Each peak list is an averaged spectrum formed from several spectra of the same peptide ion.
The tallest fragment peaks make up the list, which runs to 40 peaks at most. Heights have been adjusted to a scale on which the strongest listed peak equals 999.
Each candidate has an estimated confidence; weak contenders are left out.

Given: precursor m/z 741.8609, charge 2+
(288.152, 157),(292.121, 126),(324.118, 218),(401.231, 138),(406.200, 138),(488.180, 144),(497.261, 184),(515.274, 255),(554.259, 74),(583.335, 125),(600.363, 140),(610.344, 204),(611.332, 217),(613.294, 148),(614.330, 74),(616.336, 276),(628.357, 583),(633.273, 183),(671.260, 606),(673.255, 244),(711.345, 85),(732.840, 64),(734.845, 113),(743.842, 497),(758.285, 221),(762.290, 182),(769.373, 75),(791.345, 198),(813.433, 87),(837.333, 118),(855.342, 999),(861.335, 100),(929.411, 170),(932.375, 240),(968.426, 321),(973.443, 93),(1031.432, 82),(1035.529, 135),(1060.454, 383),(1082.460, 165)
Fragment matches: 324.118: y3, 671.260: y6, 758.285: y7, 855.342: y8, 968.426: y9, 1082.460: y10, 288.152: b3, 401.231: b4, 515.274: b5, 628.357: b6, 791.345: y8-CH4SO, 837.333: y8-H2O, 497.261: b5-H2O, 610.344: b6-H2O, 611.332: b6-NH3, 600.363: a6, 732.840: precursor-H2O++, 633.273: PSPSYT internal
Sequence: STVINLPSPSYTM(ox)G
Confidence: 99%
Mods: oxidation on M13 | Bonds covered: 7 of 13 | Protein: NADP-dependent glyceraldehyde-3-phosphate dehydrogenase (GPN1, Q43272) | Taxon: Zea mays

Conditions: Taxon: Zea mays. Fragmented using CID.